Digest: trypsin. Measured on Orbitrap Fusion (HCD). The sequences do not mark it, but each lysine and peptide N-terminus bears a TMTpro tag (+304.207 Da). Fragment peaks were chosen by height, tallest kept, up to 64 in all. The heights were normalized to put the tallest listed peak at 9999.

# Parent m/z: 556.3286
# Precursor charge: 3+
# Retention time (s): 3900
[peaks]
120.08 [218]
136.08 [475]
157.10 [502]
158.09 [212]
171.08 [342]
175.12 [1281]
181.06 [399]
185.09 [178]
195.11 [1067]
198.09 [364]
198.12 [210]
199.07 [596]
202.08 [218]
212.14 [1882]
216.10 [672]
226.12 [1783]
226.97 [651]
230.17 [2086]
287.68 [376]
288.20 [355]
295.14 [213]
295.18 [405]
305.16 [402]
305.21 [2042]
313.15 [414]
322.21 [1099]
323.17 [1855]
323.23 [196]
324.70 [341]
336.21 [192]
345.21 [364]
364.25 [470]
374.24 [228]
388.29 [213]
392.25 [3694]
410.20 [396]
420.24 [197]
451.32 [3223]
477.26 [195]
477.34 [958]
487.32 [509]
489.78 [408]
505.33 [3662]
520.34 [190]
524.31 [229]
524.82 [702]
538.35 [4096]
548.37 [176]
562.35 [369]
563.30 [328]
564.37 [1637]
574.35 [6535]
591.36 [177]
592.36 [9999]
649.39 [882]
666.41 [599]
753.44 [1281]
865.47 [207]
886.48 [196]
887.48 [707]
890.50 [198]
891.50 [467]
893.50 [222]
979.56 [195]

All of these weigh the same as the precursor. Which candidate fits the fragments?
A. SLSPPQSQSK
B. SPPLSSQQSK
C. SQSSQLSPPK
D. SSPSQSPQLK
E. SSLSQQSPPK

A, namely SLSPPQSQSK. In terms of matched b and y ions, the counts are 8 for A, 4 for B, 3 for C, 2 for D and 4 for E.

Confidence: confident, 99%
Interpreted peaks:
internal-SP-CO 157.10
internal-SP 185.09
internal-PP 195.11
internal-QS-H2O 198.09
internal-PQ-CO 198.12
internal-QS 216.10
internal-PQ 226.12
internal-PQS-H2O 295.14
whole tag 305.21
internal-PQS 313.15
internal-PPQ 323.17
y(3)-H2O++ 324.70
a(1) 364.25
b(1) 392.25
internal-SPPQ 410.20
y(1) 451.32
a(2) 477.34
b(2)-H2O 487.32
y(6)++ 489.78
b(2) 505.33
y(2)-H2O 520.34
y(2) 538.35
a(3) 564.37
b(3)-H2O 574.35
b(3) 592.36
y(3)-NH3 649.39
y(3) 666.41
y(4) 753.44